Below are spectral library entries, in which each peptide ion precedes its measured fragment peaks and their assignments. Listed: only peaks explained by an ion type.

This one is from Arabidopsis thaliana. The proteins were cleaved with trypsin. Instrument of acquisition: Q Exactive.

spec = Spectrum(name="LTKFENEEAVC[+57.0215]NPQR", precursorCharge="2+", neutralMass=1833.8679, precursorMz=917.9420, ions={
    175.12: (390, "y_1+"),
    383.20: (119, "y_3-NH3+"),
    400.23: (372, "y_3+"),
    472.29: (68, "b_4-H2O+"),
    674.31: (479, "y_5+"),
    773.37: (405, "y_6+"),
    844.41: (677, "y_7+"),
    973.45: (550, "y_8+"),
    1102.50: (284, "y_9+"),
    1216.54: (605, "y_10+"),
    1345.57: (652, "y_11+"),
    1492.64: (1000, "y_12+")
})
Confidence: secure